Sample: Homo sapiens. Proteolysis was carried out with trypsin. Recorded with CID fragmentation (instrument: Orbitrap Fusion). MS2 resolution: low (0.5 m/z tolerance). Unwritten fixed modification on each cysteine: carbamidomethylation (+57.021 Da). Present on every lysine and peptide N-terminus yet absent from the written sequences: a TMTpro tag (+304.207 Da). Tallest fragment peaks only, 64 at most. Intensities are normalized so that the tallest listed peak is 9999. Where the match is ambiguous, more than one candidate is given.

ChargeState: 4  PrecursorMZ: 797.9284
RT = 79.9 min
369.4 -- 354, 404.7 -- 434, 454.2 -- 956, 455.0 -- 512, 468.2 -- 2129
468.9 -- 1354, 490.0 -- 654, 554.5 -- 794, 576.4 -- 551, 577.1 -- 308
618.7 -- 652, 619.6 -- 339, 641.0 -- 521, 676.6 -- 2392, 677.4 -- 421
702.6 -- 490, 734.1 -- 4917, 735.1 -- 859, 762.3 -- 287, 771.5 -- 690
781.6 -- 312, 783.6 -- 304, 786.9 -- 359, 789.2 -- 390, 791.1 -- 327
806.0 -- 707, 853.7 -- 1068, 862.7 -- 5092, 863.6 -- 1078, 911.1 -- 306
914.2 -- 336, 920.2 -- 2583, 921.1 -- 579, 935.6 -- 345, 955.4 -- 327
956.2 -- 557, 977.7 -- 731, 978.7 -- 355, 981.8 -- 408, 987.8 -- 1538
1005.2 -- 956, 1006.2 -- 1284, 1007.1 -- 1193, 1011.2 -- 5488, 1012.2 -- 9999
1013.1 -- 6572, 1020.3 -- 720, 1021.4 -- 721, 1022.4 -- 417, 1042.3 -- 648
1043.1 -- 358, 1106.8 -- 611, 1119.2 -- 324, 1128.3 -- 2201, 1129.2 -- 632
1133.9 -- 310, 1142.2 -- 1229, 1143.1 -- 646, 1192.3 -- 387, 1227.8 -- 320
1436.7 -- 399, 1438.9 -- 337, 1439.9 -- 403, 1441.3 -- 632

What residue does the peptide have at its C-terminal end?
Lysine, i.e. K.

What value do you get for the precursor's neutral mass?
First m/z − 1.00728, then × 4: 3187.684 Da.

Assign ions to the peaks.
369.4 [b1^2]; 454.2 [b3^2]; 468.2 [y6^2]; 554.5 [b5^2]; 576.4 [y8^2]; 641.0 [y9^2]; 676.6 [b7^2]; 734.1 [y11^2]; 862.7 [y14^2]; 935.6 [y6]

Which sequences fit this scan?
KAVAEEDNGSIGEETDSSPGRK (prob. 99%)